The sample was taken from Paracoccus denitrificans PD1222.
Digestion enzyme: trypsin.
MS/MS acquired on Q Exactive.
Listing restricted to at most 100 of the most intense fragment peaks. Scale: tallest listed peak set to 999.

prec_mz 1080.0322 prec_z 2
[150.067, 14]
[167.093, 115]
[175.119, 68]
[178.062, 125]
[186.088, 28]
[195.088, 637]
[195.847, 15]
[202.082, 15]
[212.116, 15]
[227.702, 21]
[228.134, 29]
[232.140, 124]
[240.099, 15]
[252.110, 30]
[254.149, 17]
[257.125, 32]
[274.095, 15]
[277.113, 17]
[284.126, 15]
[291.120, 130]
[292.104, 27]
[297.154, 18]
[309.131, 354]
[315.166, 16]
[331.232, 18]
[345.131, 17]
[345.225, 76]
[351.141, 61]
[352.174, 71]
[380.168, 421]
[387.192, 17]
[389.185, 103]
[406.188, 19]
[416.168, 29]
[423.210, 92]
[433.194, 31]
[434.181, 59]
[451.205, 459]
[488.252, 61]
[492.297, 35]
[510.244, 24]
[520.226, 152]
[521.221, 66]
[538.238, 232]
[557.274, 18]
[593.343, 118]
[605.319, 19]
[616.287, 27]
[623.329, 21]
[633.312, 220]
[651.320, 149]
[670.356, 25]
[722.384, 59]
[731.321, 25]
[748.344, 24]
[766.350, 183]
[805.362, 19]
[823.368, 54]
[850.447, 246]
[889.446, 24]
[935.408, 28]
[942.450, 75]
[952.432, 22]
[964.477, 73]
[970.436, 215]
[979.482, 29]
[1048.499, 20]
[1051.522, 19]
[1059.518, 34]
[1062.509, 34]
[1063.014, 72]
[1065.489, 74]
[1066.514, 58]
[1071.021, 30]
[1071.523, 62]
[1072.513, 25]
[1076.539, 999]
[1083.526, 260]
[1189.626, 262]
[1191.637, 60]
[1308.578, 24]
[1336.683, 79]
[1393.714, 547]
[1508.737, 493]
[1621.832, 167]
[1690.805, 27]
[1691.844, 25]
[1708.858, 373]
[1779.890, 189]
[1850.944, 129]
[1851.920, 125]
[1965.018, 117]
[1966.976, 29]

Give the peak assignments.
mz,ion
167.093,a2
175.119,y1
186.088,internal NA
195.088,b2
232.140,y2
252.110,internal HN
257.125,internal NAA
284.126,internal PEG
291.120,b3-H2O
292.104,b3-NH3
309.131,b3
345.225,y3
352.174,a4
380.168,b4
423.210,a5
433.194,b5-H2O
434.181,b5-NH3
451.205,b5
492.297,y4
510.244,a6
520.226,b6-H2O
538.238,b6
593.343,y5
623.329,a7
633.312,b7-H2O
651.320,b7
722.384,y6
748.344,b8-H2O
766.350,b8
805.362,b9-H2O
823.368,b9
850.447,y8
942.450,a10
952.432,b10-H2O
970.436,b10
979.482,y9
1051.522,y20^2+
1059.518,y10-NH3
1071.021,precursor-H2O^2+
1071.523,precursor-NH3^2+
1076.539,y10
1083.526,b11
1189.626,y11
1336.683,y12
1393.714,y13
1508.737,y14
1621.832,y15
1691.844,y16-NH3
1708.858,y16
1779.890,y17
1850.944,y18

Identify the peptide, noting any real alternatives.
- GHNAASIDGFLPEGAETFLGR	99%

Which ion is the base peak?
That peak, m/z 1076.539, is y10: the last 10 residues (PEGAETFLGR), charge 1+.